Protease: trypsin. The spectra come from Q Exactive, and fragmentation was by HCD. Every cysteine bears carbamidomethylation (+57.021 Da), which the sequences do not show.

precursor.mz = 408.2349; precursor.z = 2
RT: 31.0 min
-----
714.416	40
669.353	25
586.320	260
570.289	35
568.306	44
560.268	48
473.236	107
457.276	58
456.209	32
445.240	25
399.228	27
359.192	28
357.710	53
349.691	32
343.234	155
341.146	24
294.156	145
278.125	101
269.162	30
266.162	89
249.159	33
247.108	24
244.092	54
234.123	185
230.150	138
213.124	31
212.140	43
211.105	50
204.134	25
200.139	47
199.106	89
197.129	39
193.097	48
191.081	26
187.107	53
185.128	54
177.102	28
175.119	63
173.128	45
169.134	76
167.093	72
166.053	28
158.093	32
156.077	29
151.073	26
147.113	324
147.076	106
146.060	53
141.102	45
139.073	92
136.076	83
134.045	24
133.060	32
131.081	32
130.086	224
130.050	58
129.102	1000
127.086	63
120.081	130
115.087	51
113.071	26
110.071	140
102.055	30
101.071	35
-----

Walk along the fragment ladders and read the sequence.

The precursor at m/z 408.2349, charge 2+, has a neutral mass of 814.455 Da.

y-ion series, C-terminus onward, starting at 19.018 (water plus a proton):
y1 147.113: +128.095 = K
y3 343.234: +196.121 = a gap (could be P + V, in either order)
y4 457.276: +114.042 = N
y5 586.320: +129.044 = E
y6 714.416: +128.096 = K
Remainder from the last y ion to MH+: 101.05 = T

b series, N-terminal end first, starting from the mass of a proton (1.007):
b2 230.150: +229.143 = a gap (could be K + T, in either order)
b3 359.192: +129.042 = E
b4 473.236: +114.044 = N
b5 570.289: +97.053 = P
b6 669.353: +99.064 = V
From the final b ion to the whole peptide (MH+ minus water): 128.10 = K

TKENPVK, calculated mass 814.455 Da, is the peptide that was matched.

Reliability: 0.99
Peak annotations: y(1)+ = 147.113, y(3)+ = 343.234, y(4)+ = 457.276, y(5)+ = 586.320, y(6)+ = 714.416, y(6)++ = 357.710, b(2)+ = 230.150, b(3)+ = 359.192, b(4)+ = 473.236, b(5)+ = 570.289, b(6)+ = 669.353, y(1)-H2O+ = 129.102, y(1)-NH3+ = 130.086, y(5)-H2O+ = 568.306, b(2)-H2O+ = 212.140, b(2)-NH3+ = 213.124, b(4)-NH3+ = 456.209, a(4)+ = 445.240, parent-H2O++ = 399.228, int(ENP) = 341.146, E immonium = 102.055